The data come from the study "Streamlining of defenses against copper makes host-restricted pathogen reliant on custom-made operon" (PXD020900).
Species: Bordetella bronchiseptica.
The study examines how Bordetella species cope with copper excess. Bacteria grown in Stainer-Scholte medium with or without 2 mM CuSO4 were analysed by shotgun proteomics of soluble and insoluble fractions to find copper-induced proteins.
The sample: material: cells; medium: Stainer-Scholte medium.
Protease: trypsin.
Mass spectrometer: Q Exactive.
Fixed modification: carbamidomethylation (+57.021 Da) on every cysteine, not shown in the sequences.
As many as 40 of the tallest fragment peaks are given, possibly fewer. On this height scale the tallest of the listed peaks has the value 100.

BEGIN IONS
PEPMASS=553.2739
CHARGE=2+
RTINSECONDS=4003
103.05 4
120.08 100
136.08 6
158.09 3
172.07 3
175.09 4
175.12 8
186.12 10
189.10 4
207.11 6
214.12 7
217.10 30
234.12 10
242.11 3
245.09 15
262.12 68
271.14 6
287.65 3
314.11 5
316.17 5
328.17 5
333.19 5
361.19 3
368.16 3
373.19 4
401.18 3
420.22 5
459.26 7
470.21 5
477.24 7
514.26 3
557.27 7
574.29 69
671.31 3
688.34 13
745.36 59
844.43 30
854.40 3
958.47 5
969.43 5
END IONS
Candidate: FNVGNPGSGTR [confident]
Chemical formula: C46H72N16O16
Theoretical neutral mass: 1104.5312 Da
Matched intensity: 83%
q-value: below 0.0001
Protein: TRAP transporter solute receptor, TAXI family (L490_3055, A0ABR4RBG6)
Residues: 155-165
Taxon: Bordetella bronchiseptica
Observed mass: 1104.533 Da
Order not shown by the fragments: G9-T10
Ion assignments:
120.08 → immonium F
574.29 → y6
262.12 → b2
745.36 → y8
844.43 → y9
245.09 → b2-NH3
688.34 → y7
186.12 → internal-NV-CO
234.12 → a2
175.12 → y1
214.12 → internal-NV
477.24 → y5
557.27 → y6-NH3
271.14 → internal-NVG
316.17 → y3-NH3
958.47 → y10
333.19 → y3
420.22 → y4
373.19 → y8(2+)
361.19 → b3
671.31 → y7-NH3
158.09 → y1-NH3
401.18 → b4-NH3
287.65 → y6(2+)
242.11 → internal-PGS